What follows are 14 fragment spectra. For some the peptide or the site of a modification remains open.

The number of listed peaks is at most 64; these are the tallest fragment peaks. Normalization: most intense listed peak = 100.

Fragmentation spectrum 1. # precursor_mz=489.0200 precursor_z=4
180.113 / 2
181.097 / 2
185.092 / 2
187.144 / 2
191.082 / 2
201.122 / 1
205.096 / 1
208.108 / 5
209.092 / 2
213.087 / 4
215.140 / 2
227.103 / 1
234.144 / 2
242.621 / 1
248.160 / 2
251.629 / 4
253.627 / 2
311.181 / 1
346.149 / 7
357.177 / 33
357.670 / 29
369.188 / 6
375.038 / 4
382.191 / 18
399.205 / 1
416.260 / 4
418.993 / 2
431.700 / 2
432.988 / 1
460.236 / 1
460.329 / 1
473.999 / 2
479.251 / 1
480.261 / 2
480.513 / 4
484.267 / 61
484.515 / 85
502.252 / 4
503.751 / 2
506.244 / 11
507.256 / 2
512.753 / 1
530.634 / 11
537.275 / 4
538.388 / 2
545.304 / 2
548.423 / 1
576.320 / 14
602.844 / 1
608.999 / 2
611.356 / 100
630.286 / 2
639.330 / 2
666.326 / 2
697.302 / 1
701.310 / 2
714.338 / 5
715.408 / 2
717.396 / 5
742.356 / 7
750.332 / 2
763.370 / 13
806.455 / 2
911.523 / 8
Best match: QPHRPDPGRPVGLEQLR with an M+1 precursor
Est. probability: 0.75
Other possibilities: Q[Deamidated]PHRPDPGRPVGLEQLR - 0.15
Protein: Acireductone dioxygenase (ADI1, Q9BV57)
Assignments under the best match:
- y3+, 416.260
- y4+, 545.304
- y6+, 715.408
- y8+, 911.523
- y11++, 611.356
- y13++, 717.396
- y14+++, 530.634
- y15+++, 576.320
- y11-NH3++, 602.844
- b2-H2O+, 208.108
- b2-NH3+, 209.092
- b3-NH3+, 346.149
- b4-NH3+, 502.252
- b4-NH3++, 251.629
- b6-NH3+, 714.338
- b6-H2O++, 357.177
- b6-NH3++, 357.670
- b9-NH3++, 512.753
- b12-NH3++, 639.330
- precursor-H2O++++, 484.267
- precursor-NH3++++, 484.515
- int. PD-CO, 185.092
- int. PD, 213.087
- int. PGR, 311.181
- int. RPD, 369.188
- int. HRPD, 506.244

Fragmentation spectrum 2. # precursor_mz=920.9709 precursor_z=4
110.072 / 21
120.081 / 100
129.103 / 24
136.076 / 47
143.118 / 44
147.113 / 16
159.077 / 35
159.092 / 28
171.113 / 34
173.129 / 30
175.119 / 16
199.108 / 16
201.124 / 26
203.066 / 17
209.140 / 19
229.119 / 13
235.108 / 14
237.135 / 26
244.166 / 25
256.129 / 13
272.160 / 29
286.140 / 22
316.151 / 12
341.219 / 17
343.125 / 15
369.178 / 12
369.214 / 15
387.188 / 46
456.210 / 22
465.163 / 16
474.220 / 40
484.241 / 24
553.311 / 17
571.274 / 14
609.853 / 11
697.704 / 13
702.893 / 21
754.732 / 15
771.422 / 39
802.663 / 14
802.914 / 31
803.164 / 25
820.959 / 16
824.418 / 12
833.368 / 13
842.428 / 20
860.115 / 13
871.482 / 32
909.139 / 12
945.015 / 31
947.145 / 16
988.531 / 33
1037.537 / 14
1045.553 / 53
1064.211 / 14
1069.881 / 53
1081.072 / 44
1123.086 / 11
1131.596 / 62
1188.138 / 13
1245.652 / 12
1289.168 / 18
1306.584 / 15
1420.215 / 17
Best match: TGLDSPTGIDFSDITANSFTVHWIAPRATITGYR
Est. probability: 0.90
Elemental formula: C165H250N44O52 | Cleavages seen: 21 of 33 | Protein: Fibronectin (FN1, P02751)
Assignments:
- y1+, 175.119
- y10++, 553.311
- y11++, 609.853
- y12++, 702.893
- y13++, 771.422
- y14++, 820.959
- y15++, 871.482
- y16++, 945.015
- y17++, 988.531
- y18++, 1045.553
- y19++, 1081.072
- y20++, 1131.596
- y20+++, 754.732
- y21++, 1188.138
- y22++, 1245.652
- y23++, 1289.168
- y25++, 1420.215
- y25+++, 947.145
- y28+++, 1037.537
- y29+++, 1069.881
- b2+, 159.077
- b3+, 272.160
- b4+, 387.188
- b5+, 474.220
- b6+, 571.274
- b9+, 842.428
- b13+, 1306.584
- y20-NH3++, 1123.086
- b4-H2O+, 369.178
- b5-H2O+, 456.210
- b9-H2O+, 824.418
- a3+, 244.166
- int. GL-CO, 143.118
- int. GL, 171.113
- int. TV-CO, 173.129
- int. PT, 199.108
- int. TV, 201.124
- int. DS, 203.066
- int. VH-CO, 209.140
- int. LD, 229.119
- int. FS, 235.108
- int. VH, 237.135
- int. PTG, 256.129
- int. GLD, 286.140
- int. LDS, 316.151
- int. PTGI, 369.214
- int. DFSD, 465.163
- int. PTGID, 484.241
- imm. H, 110.072
- imm. F, 120.081
- imm. Y, 136.076
- imm. W, 159.092

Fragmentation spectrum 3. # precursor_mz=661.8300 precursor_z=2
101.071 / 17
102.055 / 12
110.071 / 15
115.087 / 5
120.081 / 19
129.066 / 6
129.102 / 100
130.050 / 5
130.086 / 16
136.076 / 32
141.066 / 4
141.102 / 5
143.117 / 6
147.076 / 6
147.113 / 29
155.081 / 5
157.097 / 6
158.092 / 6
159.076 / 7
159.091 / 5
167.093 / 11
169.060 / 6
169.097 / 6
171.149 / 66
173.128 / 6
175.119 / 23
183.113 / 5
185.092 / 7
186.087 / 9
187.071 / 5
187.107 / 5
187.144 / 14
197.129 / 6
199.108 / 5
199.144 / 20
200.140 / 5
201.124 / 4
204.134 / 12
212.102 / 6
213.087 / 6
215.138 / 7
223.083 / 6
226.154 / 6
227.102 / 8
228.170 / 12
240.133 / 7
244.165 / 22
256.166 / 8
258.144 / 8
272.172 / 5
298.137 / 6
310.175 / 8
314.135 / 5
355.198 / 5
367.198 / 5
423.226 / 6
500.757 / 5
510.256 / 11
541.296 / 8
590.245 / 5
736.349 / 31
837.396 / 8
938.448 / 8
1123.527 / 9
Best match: VVGQTTPESFEK with an M+1 precursor
Est. probability: 0.85
Elemental formula: C58H92N14O21 | Cleavages seen: 8 of 11 | Protein: A-kinase anchor protein 12 (AKAP12, Q02952)
Assignments:
- y1+, 147.113
- y3+, 423.226
- y4+, 510.256
- y6+, 736.349
- y7+, 837.396
- y8+, 938.448
- y10+, 1123.527
- b2+, 199.144
- b3+, 256.166
- y1-H2O+, 129.102
- y1-NH3+, 130.086
- y2-H2O+, 258.144
- b4-NH3+, 367.198
- a2+, 171.149
- a3+, 228.170
- int. PES, 314.135
- int. PESFE, 590.245
- imm. Q, 101.071
- imm. E, 102.055
- imm. F, 120.081

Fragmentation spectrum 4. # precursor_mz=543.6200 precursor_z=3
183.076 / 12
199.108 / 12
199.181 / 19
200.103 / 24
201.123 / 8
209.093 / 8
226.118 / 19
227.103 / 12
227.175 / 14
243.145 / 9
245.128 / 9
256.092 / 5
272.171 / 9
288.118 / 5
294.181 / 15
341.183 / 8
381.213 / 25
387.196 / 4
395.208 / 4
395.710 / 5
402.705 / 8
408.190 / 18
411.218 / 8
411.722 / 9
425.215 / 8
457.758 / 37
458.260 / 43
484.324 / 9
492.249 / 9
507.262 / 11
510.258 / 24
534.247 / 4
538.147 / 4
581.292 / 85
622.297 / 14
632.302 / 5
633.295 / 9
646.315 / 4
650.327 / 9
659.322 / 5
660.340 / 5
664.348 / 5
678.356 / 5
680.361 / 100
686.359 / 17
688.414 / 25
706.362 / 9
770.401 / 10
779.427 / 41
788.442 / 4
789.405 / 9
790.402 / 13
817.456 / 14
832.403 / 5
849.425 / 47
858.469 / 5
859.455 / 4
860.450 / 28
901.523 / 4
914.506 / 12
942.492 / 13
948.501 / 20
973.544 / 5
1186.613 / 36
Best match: AQNKPFYVVAESFK with an M+1 precursor
Est. probability: 0.90
Elemental formula: C77H114N18O21 | Cleavages seen: 9 of 13 | Protein: Translation initiation factor eIF2B subunit alpha (EIF2B1, Q14232)
Assignments:
- y2+, 294.181
- y3+, 381.213
- y4+, 510.258
- y5+, 581.292
- y6+, 680.361
- y7+, 779.427
- y8+, 942.492
- y10+, 1186.613
- b2+, 200.103
- b6+, 686.359
- b7+, 849.425
- b7++, 425.215
- b8+, 948.501
- y4-H2O+, 492.249
- y12-NH3++, 706.362
- y13-NH3++, 770.401
- b2-NH3+, 183.076
- b7-NH3+, 832.403
- b12-NH3++, 659.322
- int. NK, 243.145
- int. PF, 245.128
- int. AES, 288.118
- int. PFY, 408.190
- int. PFYV, 507.262

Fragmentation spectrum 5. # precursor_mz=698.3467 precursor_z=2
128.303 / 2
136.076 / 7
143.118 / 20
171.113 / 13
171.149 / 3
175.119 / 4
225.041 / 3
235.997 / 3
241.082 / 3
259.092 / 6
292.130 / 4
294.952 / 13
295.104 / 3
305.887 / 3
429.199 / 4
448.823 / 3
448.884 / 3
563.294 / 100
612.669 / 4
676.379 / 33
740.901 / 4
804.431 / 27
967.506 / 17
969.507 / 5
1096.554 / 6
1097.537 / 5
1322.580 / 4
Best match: GLQ[Deamidated]EYQLPYQR
Est. probability: 0.99
Elemental formula: C63H94N16O20 | Cleavages seen: 7 of 10 | Protein: Telethonin (TCAP, O15273)
Assignments:
- y1+, 175.119
- y4+, 563.294
- y5+, 676.379
- y6+, 804.431
- y7+, 967.506
- y8+, 1096.554
- b2+, 171.113
- b4+, 429.199
- a2+, 143.118
- int. Q[Deamidated]E-H2O, 241.082
- int. Q[Deamidated]E, 259.092
- int. YQ, 292.130
- imm. Y, 136.076

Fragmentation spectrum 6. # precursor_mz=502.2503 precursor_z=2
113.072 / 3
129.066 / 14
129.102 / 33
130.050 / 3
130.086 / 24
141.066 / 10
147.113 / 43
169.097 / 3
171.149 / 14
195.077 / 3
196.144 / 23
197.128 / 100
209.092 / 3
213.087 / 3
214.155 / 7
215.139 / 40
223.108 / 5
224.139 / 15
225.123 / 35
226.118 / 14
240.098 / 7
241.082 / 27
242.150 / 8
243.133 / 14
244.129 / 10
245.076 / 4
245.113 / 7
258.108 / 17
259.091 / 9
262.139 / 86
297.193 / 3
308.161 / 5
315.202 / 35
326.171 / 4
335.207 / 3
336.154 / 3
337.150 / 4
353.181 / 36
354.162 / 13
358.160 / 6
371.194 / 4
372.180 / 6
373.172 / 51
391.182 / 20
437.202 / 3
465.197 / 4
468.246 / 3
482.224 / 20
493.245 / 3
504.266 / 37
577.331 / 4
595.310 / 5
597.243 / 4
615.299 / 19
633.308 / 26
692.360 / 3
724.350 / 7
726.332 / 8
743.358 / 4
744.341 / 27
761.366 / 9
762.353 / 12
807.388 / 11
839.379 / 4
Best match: Q[Deamidated]LQELEDK
Est. probability: 0.65
Other possibilities: QLQ[Deamidated]ELEDK - 0.30
Protein: Neurofilament light polypeptide (NEFL, P07196)
Assignments under the best match:
- y1+, 147.113
- y2+, 262.139
- y3+, 391.182
- y4+, 504.266
- y5+, 633.308
- y6+, 761.366
- b2+, 243.133
- b3+, 371.194
- y1-H2O+, 129.102
- y1-NH3+, 130.086
- y2-H2O+, 244.129
- y2-NH3+, 245.113
- y3-H2O+, 373.172
- y5-H2O+, 615.299
- y6-H2O+, 743.358
- y6-NH3+, 744.341
- y6-H2O++, 372.180
- b2-H2O+, 225.123
- b3-H2O+, 353.181
- b3-NH3+, 354.162
- b4-H2O+, 482.224
- b5-H2O+, 595.310
- b6-H2O+, 724.350
- b7-H2O+, 839.379
- a2+, 215.139
- precursor-H2O++, 493.245
- int. LQ-CO, 214.155
- int. QE-H2O, 240.098
- int. LQ, 242.150
- int. ED, 245.076
- int. QE, 258.108
- int. LED, 358.160

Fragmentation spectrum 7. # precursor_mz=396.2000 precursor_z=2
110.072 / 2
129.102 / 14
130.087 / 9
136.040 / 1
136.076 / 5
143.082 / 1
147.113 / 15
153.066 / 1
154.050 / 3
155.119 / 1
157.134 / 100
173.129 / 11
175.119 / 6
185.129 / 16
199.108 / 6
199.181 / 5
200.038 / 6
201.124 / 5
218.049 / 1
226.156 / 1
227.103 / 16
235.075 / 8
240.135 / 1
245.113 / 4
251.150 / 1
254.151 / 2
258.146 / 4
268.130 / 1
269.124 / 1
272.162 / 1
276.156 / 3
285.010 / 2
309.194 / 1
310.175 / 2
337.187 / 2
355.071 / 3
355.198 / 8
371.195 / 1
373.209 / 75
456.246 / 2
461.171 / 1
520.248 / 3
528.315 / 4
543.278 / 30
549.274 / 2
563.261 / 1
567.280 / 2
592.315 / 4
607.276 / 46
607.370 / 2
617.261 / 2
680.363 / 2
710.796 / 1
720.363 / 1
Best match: ALSM[Oxidation]PEK
Est. probability: 0.90
Elemental formula: C33H58N8O12S | Cleavages seen: 6 of 6 | Protein: F-box only protein 7 (FBXO7, Q9Y3I1)
Assignments:
- y1+, 147.113
- y2+, 276.156
- y3+, 373.209
- y4+, 520.248
- y5+, 607.276
- y6+, 720.363
- b2+, 185.129
- b3+, 272.162
- y1-H2O+, 129.102
- y1-NH3+, 130.087
- y2-H2O+, 258.146
- y3-H2O+, 355.198
- y4-CH4SO+, 456.246
- y5-CH4SO+, 543.278
- b3-H2O+, 254.151
- a2+, 157.134
- int. LS-CO, 173.129
- int. PE-CO, 199.108
- int. LS, 201.124
- int. PE, 227.103
- int. SM[Oxidation], 235.075
- int. SM[Oxidation]PE, 461.171

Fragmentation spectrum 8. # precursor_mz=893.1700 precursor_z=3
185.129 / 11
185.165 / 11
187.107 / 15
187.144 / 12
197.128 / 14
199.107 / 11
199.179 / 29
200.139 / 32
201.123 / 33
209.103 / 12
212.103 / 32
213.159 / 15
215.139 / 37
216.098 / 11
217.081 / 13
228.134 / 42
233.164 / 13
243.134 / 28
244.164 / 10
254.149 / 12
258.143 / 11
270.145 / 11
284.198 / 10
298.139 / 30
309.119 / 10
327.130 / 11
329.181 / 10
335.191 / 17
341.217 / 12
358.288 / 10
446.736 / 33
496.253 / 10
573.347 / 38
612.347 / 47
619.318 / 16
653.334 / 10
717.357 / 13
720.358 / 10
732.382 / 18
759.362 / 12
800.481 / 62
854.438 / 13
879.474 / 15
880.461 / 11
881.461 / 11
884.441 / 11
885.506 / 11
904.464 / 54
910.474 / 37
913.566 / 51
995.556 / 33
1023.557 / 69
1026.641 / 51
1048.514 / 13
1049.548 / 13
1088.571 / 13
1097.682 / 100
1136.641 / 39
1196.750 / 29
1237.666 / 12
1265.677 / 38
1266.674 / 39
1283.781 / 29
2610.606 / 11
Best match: IRVENPNSLLEQSVALLNLWVIR with an M+1 precursor
Est. probability: 0.55
Other possibilities: IRVENPNSLLEQ[Deamidated]SVALLNLWVIR - 0.35
Protein: Ankyrin-1 (ANK1, P16157)
Assignments under the best match:
- y4+, 573.347
- y6+, 800.481
- y7+, 913.566
- y8+, 1026.641
- y9+, 1097.682
- y10+, 1196.750
- y11+, 1283.781
- b5+, 612.347
- b8+, 910.474
- b9+, 1023.557
- b10+, 1136.641
- b11+, 1265.677
- b8-H2O++, 446.736
- b13-NH3++, 732.382
- a9+, 995.556
- int. AL, 185.129
- int. VI-CO, 185.165
- int. SV, 187.107
- int. LN-CO, 200.139
- int. SL, 201.123
- int. NP, 212.103
- int. VI, 213.159
- int. LE-CO, 215.139
- int. QS, 216.098
- int. LN, 228.134
- int. LE, 243.134
- int. SVA, 258.143
- int. VAL, 284.198
- int. LLN, 341.217
- b11+ M+1, 1266.674

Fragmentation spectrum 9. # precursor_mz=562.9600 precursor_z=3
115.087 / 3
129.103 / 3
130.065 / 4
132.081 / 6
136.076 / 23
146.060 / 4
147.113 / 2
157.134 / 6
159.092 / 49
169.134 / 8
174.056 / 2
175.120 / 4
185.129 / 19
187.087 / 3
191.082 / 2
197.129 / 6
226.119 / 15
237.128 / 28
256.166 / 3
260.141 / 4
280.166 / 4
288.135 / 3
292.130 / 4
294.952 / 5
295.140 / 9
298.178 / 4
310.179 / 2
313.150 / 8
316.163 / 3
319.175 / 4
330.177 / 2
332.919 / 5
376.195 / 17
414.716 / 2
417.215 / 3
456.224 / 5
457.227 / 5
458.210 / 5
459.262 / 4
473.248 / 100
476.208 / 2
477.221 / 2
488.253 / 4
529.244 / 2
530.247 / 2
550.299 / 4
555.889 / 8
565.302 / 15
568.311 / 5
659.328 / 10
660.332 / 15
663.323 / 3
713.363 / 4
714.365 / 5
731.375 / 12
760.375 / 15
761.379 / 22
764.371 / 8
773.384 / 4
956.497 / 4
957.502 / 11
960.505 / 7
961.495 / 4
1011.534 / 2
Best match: LAAPQSYPVTWPGSGR
Est. probability: 0.99
Elemental formula: C77H115N21O22 | Cleavages seen: 10 of 15 | Protein: Protein FAM163A (FAM163A, Q96GL9)
Assignments:
- y1+, 175.120
- y3+, 319.175
- y4+, 376.195
- y5+, 473.248
- y5++, 237.128
- y6+, 659.328
- y7+, 760.375
- y9+, 956.497
- b2+, 185.129
- b3+, 256.166
- b6+, 568.311
- b7+, 731.375
- y5-NH3+, 456.224
- b6-H2O+, 550.299
- b7-H2O+, 713.363
- a2+, 157.134
- int. PV-CO, 169.134
- int. PV, 197.129
- int. PQ, 226.119
- int. TW-CO, 260.141
- int. PVT-H2O, 280.166
- int. TW, 288.135
- int. PQS-H2O, 295.140
- int. PVT, 298.178
- int. PQS, 313.150
- imm. Y, 136.076
- imm. W, 159.092

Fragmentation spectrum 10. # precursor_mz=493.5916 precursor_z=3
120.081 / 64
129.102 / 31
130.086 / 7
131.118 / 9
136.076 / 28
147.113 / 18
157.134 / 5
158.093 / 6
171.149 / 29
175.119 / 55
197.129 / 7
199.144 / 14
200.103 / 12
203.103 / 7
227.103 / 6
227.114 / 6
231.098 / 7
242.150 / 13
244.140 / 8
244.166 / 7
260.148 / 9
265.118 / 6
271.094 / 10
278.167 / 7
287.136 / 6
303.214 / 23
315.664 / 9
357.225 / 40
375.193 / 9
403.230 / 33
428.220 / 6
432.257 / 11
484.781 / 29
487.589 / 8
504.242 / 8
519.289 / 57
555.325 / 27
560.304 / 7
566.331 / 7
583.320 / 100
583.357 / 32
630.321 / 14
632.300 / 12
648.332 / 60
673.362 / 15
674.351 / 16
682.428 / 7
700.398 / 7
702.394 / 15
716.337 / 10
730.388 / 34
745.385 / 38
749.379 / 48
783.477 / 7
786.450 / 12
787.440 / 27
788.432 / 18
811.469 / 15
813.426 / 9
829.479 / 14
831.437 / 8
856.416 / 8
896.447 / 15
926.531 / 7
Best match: SRLPEFTESEKR
Est. probability: 0.99
Elemental formula: C63H103N19O22 | Cleavages seen: 9 of 11 | Protein: Lactase/phlorizin hydrolase (LCT, P09848)
Assignments:
- y1+, 175.119
- y2+, 303.214
- y3+, 432.257
- y4+, 519.289
- y4++, 260.148
- y5+, 648.332
- y6+, 749.379
- y6++, 375.193
- y7+, 896.447
- b2+, 244.140
- b3+, 357.225
- b5+, 583.320
- b6+, 730.388
- b7+, 831.437
- y1-NH3+, 158.093
- y5-H2O+, 630.321
- y5-H2O++, 315.664
- y8-H2O++, 504.242
- b2-NH3+, 227.114
- b7-H2O+, 813.426
- a5+, 555.325
- a6+, 702.394
- precursor-H2O+++, 487.589
- int. TE-CO, 203.103
- int. PE, 227.103
- int. TE, 231.098
- imm. F, 120.081

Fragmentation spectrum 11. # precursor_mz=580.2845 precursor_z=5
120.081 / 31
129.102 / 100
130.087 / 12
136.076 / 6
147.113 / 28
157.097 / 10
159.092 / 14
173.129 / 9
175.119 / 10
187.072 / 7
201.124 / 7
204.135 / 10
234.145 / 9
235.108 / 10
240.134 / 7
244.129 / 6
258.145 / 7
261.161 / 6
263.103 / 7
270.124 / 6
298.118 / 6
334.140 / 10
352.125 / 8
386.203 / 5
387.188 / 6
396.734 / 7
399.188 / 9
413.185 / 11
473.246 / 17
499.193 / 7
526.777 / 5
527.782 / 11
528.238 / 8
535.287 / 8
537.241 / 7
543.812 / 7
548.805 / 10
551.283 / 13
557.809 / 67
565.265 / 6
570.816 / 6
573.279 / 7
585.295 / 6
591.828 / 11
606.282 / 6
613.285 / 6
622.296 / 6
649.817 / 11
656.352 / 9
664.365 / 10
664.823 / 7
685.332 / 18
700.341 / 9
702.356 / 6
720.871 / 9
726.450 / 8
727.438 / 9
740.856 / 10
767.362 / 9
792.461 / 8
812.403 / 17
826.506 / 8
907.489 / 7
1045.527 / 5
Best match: GVSGDWKNHFTVAQAEDFDKLFQEK with an M+1 precursor
Est. probability: 0.90
Elemental formula: C131H190N34O41 | Cleavages seen: 13 of 24 | Protein: Sulfotransferase 2A1 (SULT2A1, Q06520)
Assignments:
- y1+, 147.113
- y4+, 551.283
- y5+, 664.365
- y6+, 792.461
- y6++, 396.734
- y7+, 907.489
- y8++, 527.782
- y9++, 585.295
- y10++, 649.817
- y11++, 685.332
- b2+, 157.097
- b3+, 244.129
- b12++, 664.823
- b13++, 700.341
- y1-NH3+, 130.087
- y2-H2O+, 258.145
- y3-H2O+, 386.203
- y3-NH3+, 387.188
- y12-NH3++, 740.856
- b11-H2O++, 606.282
- a2+, 129.102
- int. TV-CO, 173.129
- int. TV, 201.124
- int. DF-CO, 235.108
- int. LF, 261.161
- int. DF, 263.103
- imm. F, 120.081
- imm. W, 159.092

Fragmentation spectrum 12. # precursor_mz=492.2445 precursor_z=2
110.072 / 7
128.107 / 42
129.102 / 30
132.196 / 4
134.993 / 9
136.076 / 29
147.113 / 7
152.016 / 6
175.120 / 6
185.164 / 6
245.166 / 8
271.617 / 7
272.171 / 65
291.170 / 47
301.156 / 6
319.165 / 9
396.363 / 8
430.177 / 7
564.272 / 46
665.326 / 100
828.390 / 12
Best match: [Acetyl]-LYTYEPR
Est. probability: 0.99
Elemental formula: C46H66N10O14 | Cleavages seen: 5 of 6 | Protein: Anterior gradient protein 3 (AGR3, Q8TD06)
Assignments:
- y1+, 175.120
- y2+, 272.171
- y4+, 564.272
- y5+, 665.326
- y6+, 828.390
- b2+, 319.165
- b2-H2O+, 301.156
- a1+, 128.107
- a2+, 291.170
- imm. Y, 136.076

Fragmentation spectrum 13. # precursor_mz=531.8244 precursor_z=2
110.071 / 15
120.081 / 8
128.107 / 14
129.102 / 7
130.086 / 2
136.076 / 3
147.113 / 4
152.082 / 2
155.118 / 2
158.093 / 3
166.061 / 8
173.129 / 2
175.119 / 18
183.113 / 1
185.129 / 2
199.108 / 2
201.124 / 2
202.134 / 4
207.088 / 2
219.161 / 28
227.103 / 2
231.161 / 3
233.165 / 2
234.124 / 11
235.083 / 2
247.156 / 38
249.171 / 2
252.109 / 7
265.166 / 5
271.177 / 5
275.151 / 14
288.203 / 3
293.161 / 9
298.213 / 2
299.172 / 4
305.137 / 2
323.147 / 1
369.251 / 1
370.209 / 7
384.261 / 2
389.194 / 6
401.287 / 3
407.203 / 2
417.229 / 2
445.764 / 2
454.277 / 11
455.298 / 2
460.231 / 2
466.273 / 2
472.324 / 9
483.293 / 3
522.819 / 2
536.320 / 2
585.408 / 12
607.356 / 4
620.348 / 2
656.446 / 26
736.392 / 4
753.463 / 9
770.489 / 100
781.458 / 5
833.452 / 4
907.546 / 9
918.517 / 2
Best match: [Acetyl]-LHNALALIR
Est. probability: 0.99
Elemental formula: C48H83N15O12 | Cleavages seen: 8 of 8 | Protein: Peroxisomal bifunctional enzyme (EHHADH, Q08426)
Assignments:
- y1+, 175.119
- y2+, 288.203
- y3+, 401.287
- y4+, 472.324
- y5+, 585.408
- y6+, 656.446
- y7+, 770.489
- y8+, 907.546
- y8++, 454.277
- b2+, 293.161
- b3+, 407.203
- y1-NH3+, 158.093
- y2-NH3+, 271.177
- y3-NH3+, 384.261
- y4-NH3+, 455.298
- y7-NH3+, 753.463
- y8-NH3++, 445.764
- b2-H2O+, 275.151
- b3-H2O+, 389.194
- b4-H2O+, 460.231
- a1+, 128.107
- a2+, 265.166
- precursor-H2O++, 522.819
- int. AL, 185.129
- int. HN, 252.109
- int. LAL, 298.213
- int. NAL, 299.172
- int. HNA, 323.147
- int. ALAL, 369.251
- int. NALA, 370.209
- imm. H, 110.071

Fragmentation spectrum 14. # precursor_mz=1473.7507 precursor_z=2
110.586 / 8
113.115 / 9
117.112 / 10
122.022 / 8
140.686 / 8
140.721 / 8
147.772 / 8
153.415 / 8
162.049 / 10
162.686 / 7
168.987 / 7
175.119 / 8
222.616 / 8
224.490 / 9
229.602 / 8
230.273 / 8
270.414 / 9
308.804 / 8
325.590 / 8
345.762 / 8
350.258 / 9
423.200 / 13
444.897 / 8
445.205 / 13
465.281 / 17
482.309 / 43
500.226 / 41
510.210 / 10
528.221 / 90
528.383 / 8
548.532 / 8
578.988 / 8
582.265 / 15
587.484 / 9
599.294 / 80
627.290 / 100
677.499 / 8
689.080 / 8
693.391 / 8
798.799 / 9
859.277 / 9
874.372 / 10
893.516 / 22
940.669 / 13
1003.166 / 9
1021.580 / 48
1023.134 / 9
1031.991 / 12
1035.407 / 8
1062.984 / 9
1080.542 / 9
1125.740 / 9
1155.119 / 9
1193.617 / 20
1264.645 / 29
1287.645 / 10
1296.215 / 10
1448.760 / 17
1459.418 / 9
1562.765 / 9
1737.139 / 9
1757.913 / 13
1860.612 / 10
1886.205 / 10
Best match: FGGEHVPNSPFQVTALAGDQPSVQPPLR with an M+1 precursor
Est. probability: 0.80
Other possibilities: FGGEHVPN[Deamidated]SPFQVTALAGDQPSVQPPLR - 0.05
Protein: Filamin-A (FLNA, P21333)
Assignments under the best match:
- y1+, 175.119
- y4+, 482.309
- y8+, 893.516
- y9+, 1021.580
- y11+, 1193.617
- b5+, 528.221
- b6+, 627.290
- y4-NH3+, 465.281
- b5-H2O+, 510.210
- a5+, 500.226
- a6+, 599.294
- int. GEHV, 423.200

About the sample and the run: Biological source: Homo sapiens. The protein sample was treated with trypsin for digestion. Tandem mass spectra were obtained by HCD.